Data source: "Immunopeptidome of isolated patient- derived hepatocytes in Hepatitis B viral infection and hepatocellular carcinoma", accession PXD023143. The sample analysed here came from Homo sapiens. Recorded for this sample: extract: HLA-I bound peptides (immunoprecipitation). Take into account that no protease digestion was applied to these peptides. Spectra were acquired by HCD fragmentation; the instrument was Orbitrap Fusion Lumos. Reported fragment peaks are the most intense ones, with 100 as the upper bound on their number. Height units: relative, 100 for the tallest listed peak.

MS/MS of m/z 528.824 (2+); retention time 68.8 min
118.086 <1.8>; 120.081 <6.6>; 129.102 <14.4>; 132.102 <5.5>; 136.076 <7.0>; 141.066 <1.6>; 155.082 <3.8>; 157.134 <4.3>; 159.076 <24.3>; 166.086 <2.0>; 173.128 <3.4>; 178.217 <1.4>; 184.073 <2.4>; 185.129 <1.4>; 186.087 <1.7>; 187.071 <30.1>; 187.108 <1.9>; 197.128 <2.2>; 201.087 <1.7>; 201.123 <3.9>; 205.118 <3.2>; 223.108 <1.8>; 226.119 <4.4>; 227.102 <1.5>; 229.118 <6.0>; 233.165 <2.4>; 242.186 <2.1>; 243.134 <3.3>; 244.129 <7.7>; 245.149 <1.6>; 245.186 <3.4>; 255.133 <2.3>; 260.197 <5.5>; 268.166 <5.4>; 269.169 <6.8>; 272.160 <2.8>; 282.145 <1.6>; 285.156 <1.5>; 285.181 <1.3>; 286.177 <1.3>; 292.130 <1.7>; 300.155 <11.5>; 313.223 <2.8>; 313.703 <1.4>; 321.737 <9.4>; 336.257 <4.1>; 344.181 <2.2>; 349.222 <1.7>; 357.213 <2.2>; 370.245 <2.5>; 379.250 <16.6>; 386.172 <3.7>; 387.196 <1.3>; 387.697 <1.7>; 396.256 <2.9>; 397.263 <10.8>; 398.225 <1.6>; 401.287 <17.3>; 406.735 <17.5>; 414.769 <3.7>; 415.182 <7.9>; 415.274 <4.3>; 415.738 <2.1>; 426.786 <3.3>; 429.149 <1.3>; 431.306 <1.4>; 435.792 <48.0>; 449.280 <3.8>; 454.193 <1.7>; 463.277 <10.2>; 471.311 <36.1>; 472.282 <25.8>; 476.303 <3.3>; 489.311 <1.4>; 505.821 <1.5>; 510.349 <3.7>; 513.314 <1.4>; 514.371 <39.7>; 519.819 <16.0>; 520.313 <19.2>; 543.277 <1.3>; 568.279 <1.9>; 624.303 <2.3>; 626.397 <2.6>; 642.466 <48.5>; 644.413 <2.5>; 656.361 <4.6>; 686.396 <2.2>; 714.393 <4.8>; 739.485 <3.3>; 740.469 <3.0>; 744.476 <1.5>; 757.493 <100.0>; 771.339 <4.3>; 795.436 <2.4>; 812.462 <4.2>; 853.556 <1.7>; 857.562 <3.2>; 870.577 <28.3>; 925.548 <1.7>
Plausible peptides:
  DALDKIRLI (prob. 0.99)
From protein: Endoplasmin (HSP90B1, P14625)
Location: 110-118
Taxon: Homo sapiens
Neutral mass: 1055.633 Da
Identified fragments:
132.10,y1
245.19,y2
401.29,y3
514.37,y4
642.47,y5
321.74,y5++
757.49,y6
379.25,y6++
870.58,y7
435.79,y7++
471.31,y8++
187.07,b2
300.16,b3
415.18,b4
543.28,b5
656.36,b6
812.46,b7
406.74,b7++
925.55,b8
463.28,b8++
313.22,y5-NH3++
739.49,y6-H2O
740.47,y6-NH3
370.25,y6-H2O++
853.56,y7-NH3
426.79,y7-H2O++
282.15,b3-H2O
795.44,b7-NH3
398.23,b7-NH3++
159.08,a2
272.16,a3
519.82,precursor-H2O++
520.31,precursor-NH3++
157.13,internal AL-CO
185.13,internal AL
201.12,internal LD-CO
229.12,internal LD
242.19,internal KI
244.13,internal DK
357.21,internal LDK
513.31,internal DKIR